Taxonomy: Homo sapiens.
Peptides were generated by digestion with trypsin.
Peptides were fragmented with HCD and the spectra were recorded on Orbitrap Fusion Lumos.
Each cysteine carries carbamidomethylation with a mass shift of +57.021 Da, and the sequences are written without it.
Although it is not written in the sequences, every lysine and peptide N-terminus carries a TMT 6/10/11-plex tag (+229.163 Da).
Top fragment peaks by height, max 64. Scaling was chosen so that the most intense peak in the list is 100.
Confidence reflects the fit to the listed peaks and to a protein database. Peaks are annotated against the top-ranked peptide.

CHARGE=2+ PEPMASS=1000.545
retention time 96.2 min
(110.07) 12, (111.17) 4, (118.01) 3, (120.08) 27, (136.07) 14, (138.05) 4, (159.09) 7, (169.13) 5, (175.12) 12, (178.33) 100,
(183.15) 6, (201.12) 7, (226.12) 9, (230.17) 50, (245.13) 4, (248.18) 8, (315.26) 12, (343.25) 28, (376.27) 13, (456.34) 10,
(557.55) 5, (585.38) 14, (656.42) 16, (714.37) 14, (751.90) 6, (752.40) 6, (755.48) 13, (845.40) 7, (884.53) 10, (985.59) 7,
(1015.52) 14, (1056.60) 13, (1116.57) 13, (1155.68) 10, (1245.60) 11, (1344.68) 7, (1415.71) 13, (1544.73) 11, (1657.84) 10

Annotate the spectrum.
mz,ion
230.17,whole tag
343.25,b_1
656.42,b_4
585.38,b_3
714.37,y_5
1015.52,y_8
1415.71,y_12
755.48,b_5
1056.60,b_8
1116.57,y_9
175.12,y_1
315.26,a_1
1245.60,y_10
1544.73,y_13
456.34,b_2
1155.68,b_9
1657.84,y_14
884.53,b_6
226.12,int. PQ
159.09,W immonium
845.40,y_6
985.59,b_7
1344.68,y_11

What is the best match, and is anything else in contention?
LIEAVETAVMPQWQR (confident)